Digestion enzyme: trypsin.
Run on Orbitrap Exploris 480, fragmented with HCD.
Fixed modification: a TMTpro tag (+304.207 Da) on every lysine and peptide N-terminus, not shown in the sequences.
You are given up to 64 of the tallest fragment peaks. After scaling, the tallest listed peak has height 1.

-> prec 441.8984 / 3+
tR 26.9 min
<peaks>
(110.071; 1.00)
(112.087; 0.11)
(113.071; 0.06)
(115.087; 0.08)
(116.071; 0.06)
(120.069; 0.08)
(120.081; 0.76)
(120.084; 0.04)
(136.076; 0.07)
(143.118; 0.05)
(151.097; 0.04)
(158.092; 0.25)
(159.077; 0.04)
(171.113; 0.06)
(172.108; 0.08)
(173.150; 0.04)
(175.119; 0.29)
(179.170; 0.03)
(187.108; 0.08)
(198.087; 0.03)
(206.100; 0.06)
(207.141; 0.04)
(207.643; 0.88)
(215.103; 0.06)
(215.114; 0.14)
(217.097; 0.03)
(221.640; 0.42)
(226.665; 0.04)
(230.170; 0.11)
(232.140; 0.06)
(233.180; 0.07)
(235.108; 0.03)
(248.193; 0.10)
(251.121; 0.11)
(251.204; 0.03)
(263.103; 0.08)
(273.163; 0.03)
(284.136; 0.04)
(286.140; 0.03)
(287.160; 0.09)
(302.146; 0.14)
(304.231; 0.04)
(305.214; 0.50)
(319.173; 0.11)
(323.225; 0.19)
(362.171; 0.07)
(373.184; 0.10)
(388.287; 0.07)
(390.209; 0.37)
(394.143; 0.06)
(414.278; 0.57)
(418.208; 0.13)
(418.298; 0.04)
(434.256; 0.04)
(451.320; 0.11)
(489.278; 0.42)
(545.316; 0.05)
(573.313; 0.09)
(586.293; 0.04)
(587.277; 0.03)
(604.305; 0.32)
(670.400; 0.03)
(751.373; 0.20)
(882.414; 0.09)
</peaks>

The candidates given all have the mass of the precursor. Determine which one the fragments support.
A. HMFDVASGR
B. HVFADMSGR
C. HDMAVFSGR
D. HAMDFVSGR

A: HMFDVASGR. Matched b and y ions by option: 12 for A, 5 for B, 5 for C and 5 for D.

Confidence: secure
Peaks accounted for: y1 175.119, y2 232.140, y3 319.173, y4 390.209, y5 489.278, y6 604.305, y7 751.373, y8 882.414, b1 2+ 221.640, b2 573.313, b2 2+ 287.160, b4 2+ 418.208, y1-NH3 158.092, y2-NH3 215.114, y3-NH3 302.146, y4-NH3 373.184, y6-H2O 586.293, y6-NH3 587.277, a1 414.278, a2 545.316, internal VA-CO 143.118, internal AS 159.077, internal VA 171.113, internal DV-CO 187.108, internal DV 215.103, internal FD-CO 235.108, internal FD 263.103, internal DVA 286.140, internal FDV 362.171, internal MFD 394.143, Imm-H 110.071, Imm-R-NH3 112.087, Imm-F 120.081, cleaved tag 305.214